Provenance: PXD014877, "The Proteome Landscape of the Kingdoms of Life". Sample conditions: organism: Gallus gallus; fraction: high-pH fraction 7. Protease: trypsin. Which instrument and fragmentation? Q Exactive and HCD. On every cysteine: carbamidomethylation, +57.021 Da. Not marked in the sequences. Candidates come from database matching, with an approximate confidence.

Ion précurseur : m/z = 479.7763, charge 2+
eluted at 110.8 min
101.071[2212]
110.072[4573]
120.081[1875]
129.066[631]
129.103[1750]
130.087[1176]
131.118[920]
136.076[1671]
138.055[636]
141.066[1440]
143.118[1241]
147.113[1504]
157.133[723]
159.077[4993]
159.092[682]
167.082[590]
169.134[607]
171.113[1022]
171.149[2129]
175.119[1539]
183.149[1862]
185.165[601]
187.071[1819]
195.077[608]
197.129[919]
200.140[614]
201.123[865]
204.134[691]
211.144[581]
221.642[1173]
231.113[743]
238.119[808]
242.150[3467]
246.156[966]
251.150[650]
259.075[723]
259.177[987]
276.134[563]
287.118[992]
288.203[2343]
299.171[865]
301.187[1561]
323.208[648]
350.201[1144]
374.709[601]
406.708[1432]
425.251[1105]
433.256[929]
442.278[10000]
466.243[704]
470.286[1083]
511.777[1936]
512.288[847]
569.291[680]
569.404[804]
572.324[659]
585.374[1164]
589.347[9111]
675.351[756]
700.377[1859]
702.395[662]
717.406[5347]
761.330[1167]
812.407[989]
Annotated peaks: 442.278 y4, 589.347 y5, 717.406 y6, 242.150 b3, 101.071 a2, 120.081 Imm-F, 700.377 y6-NH3, 175.119 y1, 221.642 y4^2, 425.251 y4-NH3, 299.171 int GLQ, 572.324 y5-NH3, 129.066 b2
Peptide call: AGLQFPIGR - high
Calculated monoisotopic mass: 957.5396 Da
Precursor mass error: -1.6 ppm
Explained intensity: 40%
Cleavages seen: 5 of 8
Observed mass: 957.538 Da